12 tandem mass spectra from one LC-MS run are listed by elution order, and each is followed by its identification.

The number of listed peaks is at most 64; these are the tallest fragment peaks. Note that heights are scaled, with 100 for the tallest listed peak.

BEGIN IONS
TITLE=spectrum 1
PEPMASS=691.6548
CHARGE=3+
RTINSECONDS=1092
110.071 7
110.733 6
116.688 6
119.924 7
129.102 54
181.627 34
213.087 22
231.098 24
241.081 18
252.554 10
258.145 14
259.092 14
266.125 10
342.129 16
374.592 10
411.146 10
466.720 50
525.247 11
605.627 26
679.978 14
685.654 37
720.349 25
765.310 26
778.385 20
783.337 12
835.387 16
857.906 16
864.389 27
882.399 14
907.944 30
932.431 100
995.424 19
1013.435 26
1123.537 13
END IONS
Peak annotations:
720.349 y6
835.387 y7
932.431 y8
466.720 y8++
778.385 y13++
907.944 y16++
605.627 y16+++
259.092 b2
783.337 b7
882.399 b8
1013.435 b9
129.102 y1-H2O
258.145 y2-NH3
241.081 b2-H2O
342.129 b3-H2O
765.310 b7-H2O
864.389 b8-H2O
995.424 b9-H2O
1123.537 b10-H2O
231.098 a2
685.654 p-H2O+++
213.087 PD internal
266.125 HQ internal
110.071 immonium H
Leading candidate: EETSAHQVMKPDESTQQK
Confidence: 90%
Could also be: none
Molecular formula: C84H137N25O34S
Theoretical neutral mass: 2071.9480 Da
Precursor error: -2.6 ppm
Share of listed intensity explained: 83%

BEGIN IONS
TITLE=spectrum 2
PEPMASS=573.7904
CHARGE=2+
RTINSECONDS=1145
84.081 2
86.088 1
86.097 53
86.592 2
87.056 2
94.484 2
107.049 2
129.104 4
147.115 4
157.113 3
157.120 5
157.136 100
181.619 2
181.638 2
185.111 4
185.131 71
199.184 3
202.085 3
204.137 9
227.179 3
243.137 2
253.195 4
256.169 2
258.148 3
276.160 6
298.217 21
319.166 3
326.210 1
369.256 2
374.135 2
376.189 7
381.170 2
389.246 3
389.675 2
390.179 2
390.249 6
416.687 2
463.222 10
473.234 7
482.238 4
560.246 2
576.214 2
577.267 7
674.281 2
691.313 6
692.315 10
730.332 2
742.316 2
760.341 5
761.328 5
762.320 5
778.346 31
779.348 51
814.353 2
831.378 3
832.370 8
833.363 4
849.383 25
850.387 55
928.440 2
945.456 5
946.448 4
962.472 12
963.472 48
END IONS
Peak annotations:
147.115 y1
204.137 y2
319.166 y3
376.189 y4
463.222 y5
577.267 y6
691.313 y7
778.346 y8
389.675 y8++
849.383 y9
962.472 y10
185.131 b2
298.217 b3
369.256 b4
129.104 y1-H2O
560.246 y6-NH3
674.281 y7-NH3
760.341 y8-H2O
831.378 y9-H2O
157.136 a2
199.184 IL-CO internal
202.085 SN internal
227.179 IL internal
374.135 NSGD internal
84.081 immonium K-NH3
86.097 immonium L/I
87.056 immonium N
Leading candidate: AILASNNSGDGK
Confidence: 99%
Could also be: none
Molecular formula: C46H79N15O19
Theoretical neutral mass: 1145.5677 Da
Precursor error: -1.2 ppm
Share of listed intensity explained: 59%

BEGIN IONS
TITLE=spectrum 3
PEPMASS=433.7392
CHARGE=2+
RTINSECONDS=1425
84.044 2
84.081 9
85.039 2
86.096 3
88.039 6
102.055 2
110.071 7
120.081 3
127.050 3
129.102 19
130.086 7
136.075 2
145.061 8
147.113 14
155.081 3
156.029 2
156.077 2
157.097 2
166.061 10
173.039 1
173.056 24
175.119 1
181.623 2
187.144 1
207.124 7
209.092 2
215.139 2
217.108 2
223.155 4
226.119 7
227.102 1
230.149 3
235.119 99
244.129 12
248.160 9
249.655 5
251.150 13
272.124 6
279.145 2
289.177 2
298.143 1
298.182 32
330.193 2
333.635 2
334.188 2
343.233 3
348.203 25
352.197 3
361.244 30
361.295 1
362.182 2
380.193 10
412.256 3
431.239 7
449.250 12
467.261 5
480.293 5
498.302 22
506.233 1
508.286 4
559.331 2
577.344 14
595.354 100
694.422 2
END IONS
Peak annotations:
147.113 y1
248.160 y2
361.244 y3
498.302 y4
249.655 y4++
595.354 y5
298.182 y5++
694.422 y6
173.056 b2
272.124 b3
506.233 b5
129.102 y1-H2O
130.086 y1-NH3
230.149 y2-H2O
343.233 y3-H2O
480.293 y4-H2O
577.344 y5-H2O
289.177 y5-H2O++
88.039 a1
145.061 a2
244.129 a3
157.097 GV internal
187.144 LT-CO internal
207.124 PH-CO internal
215.139 LT internal
223.155 HL-CO internal
235.119 PH internal
251.150 HL internal
334.188 VPH internal
348.203 PHL internal
352.197 HLT internal
449.250 PHLT internal
84.081 immonium K-NH3
86.096 immonium L/I
110.071 immonium H
Leading candidate: DGVPHLTK
Confidence: 99%
Could also be: none
Molecular formula: C38H63N11O12
Theoretical neutral mass: 865.4658 Da
Precursor error: -2.2 ppm
Share of listed intensity explained: 85%

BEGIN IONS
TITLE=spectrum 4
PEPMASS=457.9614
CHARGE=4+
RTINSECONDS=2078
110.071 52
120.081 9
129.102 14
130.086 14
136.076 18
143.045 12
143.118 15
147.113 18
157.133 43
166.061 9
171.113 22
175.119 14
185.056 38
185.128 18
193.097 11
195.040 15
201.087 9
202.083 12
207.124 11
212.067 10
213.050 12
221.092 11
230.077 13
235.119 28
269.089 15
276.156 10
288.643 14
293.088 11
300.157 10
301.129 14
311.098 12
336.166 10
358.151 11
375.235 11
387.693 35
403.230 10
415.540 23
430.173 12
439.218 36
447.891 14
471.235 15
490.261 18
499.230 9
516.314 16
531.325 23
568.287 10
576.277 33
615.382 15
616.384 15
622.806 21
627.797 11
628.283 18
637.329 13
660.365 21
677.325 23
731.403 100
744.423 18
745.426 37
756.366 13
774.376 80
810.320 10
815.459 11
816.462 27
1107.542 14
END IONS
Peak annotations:
147.113 y1
276.156 y2
439.218 y3
576.277 y4
288.643 y4++
677.325 y5
774.376 y6
387.693 y6++
1107.542 y9
622.806 y10++
415.540 y10+++
447.891 y11+++
230.077 b2
129.102 y1-H2O
130.086 y1-NH3
756.366 y6-H2O
212.067 b2-H2O
213.050 b2-NH3
269.089 b3-H2O
202.083 a2
336.166 PTH internal
358.151 HGY internal
430.173 HYE internal
471.235 HGYL internal
499.230 PTHY internal
568.287 PHGYL internal
110.071 immonium H
136.076 immonium Y
Leading candidate: DNGSNPHGYLPTHYEK
Confidence: 99%
Could also be: none
Molecular formula: C80H113N23O27
Theoretical neutral mass: 1827.8176 Da
Precursor error: -0.6 ppm
Share of listed intensity explained: 45%

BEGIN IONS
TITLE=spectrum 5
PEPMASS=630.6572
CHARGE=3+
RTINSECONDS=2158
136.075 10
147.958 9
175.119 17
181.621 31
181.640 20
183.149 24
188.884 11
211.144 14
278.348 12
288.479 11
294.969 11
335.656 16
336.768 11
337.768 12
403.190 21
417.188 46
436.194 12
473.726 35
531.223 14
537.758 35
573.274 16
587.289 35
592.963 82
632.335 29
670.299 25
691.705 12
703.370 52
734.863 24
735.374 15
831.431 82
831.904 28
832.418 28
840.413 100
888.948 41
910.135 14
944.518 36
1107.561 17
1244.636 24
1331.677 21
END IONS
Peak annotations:
175.119 y1
632.335 y5
703.370 y6
831.431 y7
944.518 y8
1107.561 y9
1244.636 y10
1331.677 y11
734.863 y12++
840.413 y14++
888.948 y15++
592.963 y15+++
211.144 b2
473.726 b8++
831.904 y14-NH3++
183.149 a2
436.194 PNHS internal
670.299 PPNHSH internal
136.075 immonium Y
Leading candidate: IPPNHSHYLQAQELSR
Confidence: 99%
Could also be: none
Molecular formula: C83H128N26O25
Theoretical neutral mass: 1888.9544 Da
Precursor error: -2.4 ppm
Share of listed intensity explained: 64%

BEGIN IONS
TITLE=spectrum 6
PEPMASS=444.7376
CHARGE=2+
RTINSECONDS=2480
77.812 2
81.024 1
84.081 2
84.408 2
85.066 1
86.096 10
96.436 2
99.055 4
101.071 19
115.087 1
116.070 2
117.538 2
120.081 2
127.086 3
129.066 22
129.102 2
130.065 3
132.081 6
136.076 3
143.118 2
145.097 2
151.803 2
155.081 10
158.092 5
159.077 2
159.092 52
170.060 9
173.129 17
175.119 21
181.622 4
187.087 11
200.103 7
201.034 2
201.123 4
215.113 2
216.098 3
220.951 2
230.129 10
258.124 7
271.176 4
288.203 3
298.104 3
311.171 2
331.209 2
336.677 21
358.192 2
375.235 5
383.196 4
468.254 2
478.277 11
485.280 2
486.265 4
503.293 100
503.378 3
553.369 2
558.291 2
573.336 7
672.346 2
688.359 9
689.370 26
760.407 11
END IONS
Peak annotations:
175.119 y1
288.203 y2
375.235 y3
503.293 y5
689.370 y6
760.407 y7
129.066 b2
200.103 b3
158.092 y1-NH3
271.176 y2-NH3
485.280 y5-H2O
486.265 y5-NH3
672.346 y6-NH3
336.677 y6-NH3++
101.071 a2
159.077 AS internal
173.129 SL-CO internal
201.123 SL internal
216.098 GAS internal
230.129 AW-CO internal
258.124 AW internal
86.096 immonium L/I
159.092 immonium W
Leading candidate: GAAWGASLR
Confidence: 99%
Could also be: none
Molecular formula: C39H61N13O11
Theoretical neutral mass: 887.4613 Da
Precursor error: -0.8 ppm
Share of listed intensity explained: 73%
From protein: Eukaryotic translation initiation factor isoform 4E (EIF(ISO)4E, O04663)
Species: Arabidopsis thaliana

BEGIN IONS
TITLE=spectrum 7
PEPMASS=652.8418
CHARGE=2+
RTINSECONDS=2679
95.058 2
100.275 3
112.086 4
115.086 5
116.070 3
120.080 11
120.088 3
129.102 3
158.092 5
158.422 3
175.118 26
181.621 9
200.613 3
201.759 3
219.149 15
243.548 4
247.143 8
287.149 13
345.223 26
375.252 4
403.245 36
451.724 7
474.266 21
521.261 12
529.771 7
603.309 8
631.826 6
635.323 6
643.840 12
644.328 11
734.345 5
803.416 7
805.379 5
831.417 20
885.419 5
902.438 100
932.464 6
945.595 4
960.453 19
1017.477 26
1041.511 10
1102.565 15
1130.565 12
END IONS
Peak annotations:
175.118 y1
345.223 y3
474.266 y4
603.309 y5
734.345 y6
805.379 y7
902.438 y8
451.724 y8++
529.771 y9++
247.143 b2
403.245 b3
831.417 b7
960.453 b8
1017.477 b9
1130.565 b10
158.092 y1-NH3
885.419 y8-NH3
1041.511 y9-NH3
521.261 y9-NH3++
219.149 a2
375.252 a3
803.416 a7
932.464 a8
1102.565 a10
643.840 p-H2O++
644.328 p-NH3++
112.086 immonium R-NH3
120.080 immonium F
Leading candidate: VFRPAMEEGIR
Confidence: 99%
Could also be: none
Molecular formula: C57H93N17O16S
Theoretical neutral mass: 1303.6707 Da
Precursor error: -1.3 ppm
Share of listed intensity explained: 87%

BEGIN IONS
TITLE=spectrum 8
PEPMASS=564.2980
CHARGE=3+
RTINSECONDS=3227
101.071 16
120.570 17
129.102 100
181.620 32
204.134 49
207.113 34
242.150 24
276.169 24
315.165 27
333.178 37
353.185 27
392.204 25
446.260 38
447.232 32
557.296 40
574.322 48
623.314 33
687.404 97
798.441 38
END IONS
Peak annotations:
204.134 y2
333.178 y3
446.260 y4
574.322 y5
687.404 y6
276.169 b2
623.314 b10++
129.102 y1-H2O
315.165 y3-H2O
557.296 y5-NH3
798.441 y7-NH3
242.150 QL internal
101.071 immonium Q
Leading candidate: KFKPEDMQLQIEGK
Confidence: 90%
Could also be: none
Molecular formula: C75H123N19O23S
Theoretical neutral mass: 1689.8760 Da
Precursor error: -2.3 ppm
Share of listed intensity explained: 77%

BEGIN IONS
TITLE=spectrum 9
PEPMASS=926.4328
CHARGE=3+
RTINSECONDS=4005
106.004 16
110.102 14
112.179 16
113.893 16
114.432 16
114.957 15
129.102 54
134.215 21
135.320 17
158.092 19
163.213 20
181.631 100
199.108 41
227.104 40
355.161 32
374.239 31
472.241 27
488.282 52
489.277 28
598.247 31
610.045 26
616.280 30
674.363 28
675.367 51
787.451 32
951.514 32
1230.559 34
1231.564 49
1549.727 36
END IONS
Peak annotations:
374.239 y3
488.282 y4
674.363 y5
787.451 y6
472.241 b4
1230.559 b10
129.102 y1-H2O
227.104 b2-NH3
355.161 b3-H2O
598.247 PEQEN internal
1231.564 b10 isotope
Leading candidate: KDEVKEENEEPEQENYLWNNIK
Confidence: 90%
Could also be: none
Molecular formula: C120H181N31O45
Theoretical neutral mass: 2776.2828 Da
Precursor error: -2.2 ppm
Share of listed intensity explained: 44%

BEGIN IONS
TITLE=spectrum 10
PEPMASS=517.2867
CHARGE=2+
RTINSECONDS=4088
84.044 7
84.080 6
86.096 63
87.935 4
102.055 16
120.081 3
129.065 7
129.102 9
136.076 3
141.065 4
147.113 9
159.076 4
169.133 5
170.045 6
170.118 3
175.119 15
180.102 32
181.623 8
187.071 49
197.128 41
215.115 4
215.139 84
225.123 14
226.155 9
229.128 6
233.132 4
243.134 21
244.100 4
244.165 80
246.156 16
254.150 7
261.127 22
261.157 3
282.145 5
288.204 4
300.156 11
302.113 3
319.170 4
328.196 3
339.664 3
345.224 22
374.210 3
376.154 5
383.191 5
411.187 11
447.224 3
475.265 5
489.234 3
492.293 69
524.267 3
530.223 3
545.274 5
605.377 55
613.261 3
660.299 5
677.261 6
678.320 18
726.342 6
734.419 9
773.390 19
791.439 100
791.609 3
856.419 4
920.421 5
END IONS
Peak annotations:
175.119 y1
246.156 y2
345.224 y3
492.293 y4
605.377 y5
734.419 y6
791.439 y7
243.134 b2
300.156 b3
229.128 y2-NH3
328.196 y3-NH3
475.265 y4-NH3
225.123 b2-H2O
282.145 b3-H2O
411.187 b4-H2O
524.267 b5-H2O
102.055 a1
215.139 a2
159.076 GE-CO internal
187.071 GE internal
261.157 IF internal
447.224 GEIF internal
84.044 immonium E-H2O
86.096 immonium L/I
120.081 immonium F
Leading candidate: EIGEIFVAR
Confidence: 99%
Could also be: none
Molecular formula: C47H76N12O14
Theoretical neutral mass: 1032.5604 Da
Precursor error: -1.5 ppm
Share of listed intensity explained: 61%
From protein: Probable NAD(P)H dehydrogenase subunit CRR3, chloroplastic (CRR3, Q9ZVE7)
Species: Arabidopsis thaliana
Probably mixed in: IM[Oxidation]LDWDPK (2+, m/z 517.25): y1 147.113, y2 244.165, b2 261.127, b3 374.210, b4 489.234, y4 545.274, y5 660.299, y7 920.421

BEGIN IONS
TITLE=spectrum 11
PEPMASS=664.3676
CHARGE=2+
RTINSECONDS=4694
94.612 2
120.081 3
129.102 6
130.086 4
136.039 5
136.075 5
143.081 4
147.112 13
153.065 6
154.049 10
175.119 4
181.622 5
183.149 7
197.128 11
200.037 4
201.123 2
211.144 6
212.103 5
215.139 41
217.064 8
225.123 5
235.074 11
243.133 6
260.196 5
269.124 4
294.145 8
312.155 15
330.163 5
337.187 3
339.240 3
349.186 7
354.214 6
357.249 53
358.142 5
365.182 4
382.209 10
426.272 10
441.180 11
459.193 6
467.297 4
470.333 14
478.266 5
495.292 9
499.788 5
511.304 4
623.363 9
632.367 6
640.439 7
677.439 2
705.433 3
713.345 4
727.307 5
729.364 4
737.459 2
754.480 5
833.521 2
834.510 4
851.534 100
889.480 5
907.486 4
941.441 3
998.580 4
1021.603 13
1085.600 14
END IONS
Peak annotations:
147.112 y1
260.196 y2
357.249 y3
470.333 y4
640.439 y6
754.480 y7
851.534 y8
426.272 y8++
499.788 y9++
1085.600 y10
243.133 b2
330.163 b3
129.102 y1-H2O
130.086 y1-NH3
339.240 y3-H2O
737.459 y7-NH3
834.510 y8-NH3
1021.603 y10-CH4SO
225.123 b2-H2O
312.155 b3-H2O
459.193 b4-H2O
727.307 b7-H2O
907.486 b9-CH4SO
215.139 a2
632.367 p-CH4SO++
183.149 LP-CO internal
201.123 IS internal
211.144 LP internal
212.103 PN internal
217.064 SM[Oxidation]-H2O internal
235.074 SM[Oxidation] internal
269.124 PNG internal
382.209 PNGL internal
495.292 PNGLL internal
Leading candidate: EISM[Oxidation]PNGLLPLK
Confidence: 99%
Could also be: none
Molecular formula: C59H102N14O18S
Theoretical neutral mass: 1326.7217 Da
Precursor error: -0.8 ppm
Share of listed intensity explained: 73%

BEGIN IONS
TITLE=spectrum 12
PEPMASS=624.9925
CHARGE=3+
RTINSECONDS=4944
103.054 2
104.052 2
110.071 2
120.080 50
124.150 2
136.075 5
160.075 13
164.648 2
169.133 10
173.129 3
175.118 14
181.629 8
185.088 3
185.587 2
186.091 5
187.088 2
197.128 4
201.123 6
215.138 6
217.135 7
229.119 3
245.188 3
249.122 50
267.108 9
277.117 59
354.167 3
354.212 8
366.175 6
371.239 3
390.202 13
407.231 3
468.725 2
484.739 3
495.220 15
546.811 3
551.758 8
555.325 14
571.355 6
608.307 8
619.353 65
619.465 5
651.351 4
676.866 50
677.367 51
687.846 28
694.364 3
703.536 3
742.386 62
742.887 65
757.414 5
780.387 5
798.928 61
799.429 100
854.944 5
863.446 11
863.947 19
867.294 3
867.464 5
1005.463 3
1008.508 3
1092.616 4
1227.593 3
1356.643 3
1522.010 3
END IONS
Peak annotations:
175.118 y1
371.239 y3
571.355 y5
757.414 y7
555.325 y10++
619.353 y12++
676.866 y13++
742.386 y14++
798.928 y15++
863.446 y16++
277.117 b2
390.202 b3
354.212 y3-NH3
1092.616 y10-NH3
546.811 y10-NH3++
854.944 y16-NH3++
249.122 a2
169.133 PV-CO internal
173.129 SI-CO internal
197.128 PV internal
201.123 SI internal
104.052 immonium M
120.080 immonium F
677.367 y13++ isotope
742.887 y14++ isotope
799.429 y15++ isotope
863.947 y16++ isotope
Leading candidate: FELMDGAPVRGESIPVR
Confidence: 99%
Could also be: none
Molecular formula: C82H133N23O25S
Theoretical neutral mass: 1871.9564 Da
Precursor error: -0.4 ppm
Share of listed intensity explained: 79%
From protein: Vacuolar protein sorting-associated protein 26A (VPS26A, Q9FJD0)
Species: Arabidopsis thaliana

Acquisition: This sample is of Arabidopsis thaliana origin. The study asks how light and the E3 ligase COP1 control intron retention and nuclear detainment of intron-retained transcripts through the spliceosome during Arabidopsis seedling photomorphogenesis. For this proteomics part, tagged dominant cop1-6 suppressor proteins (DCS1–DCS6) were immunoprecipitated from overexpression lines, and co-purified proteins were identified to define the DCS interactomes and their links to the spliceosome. Conditions of this sample: genotype: DCS3 overexpression (HA tag); treatment: immunoprecipitation bait DCS3 (HA tag). Proteolytic enzyme: trypsin. Acquisition details: instrument Orbitrap Fusion, fragmentation HCD.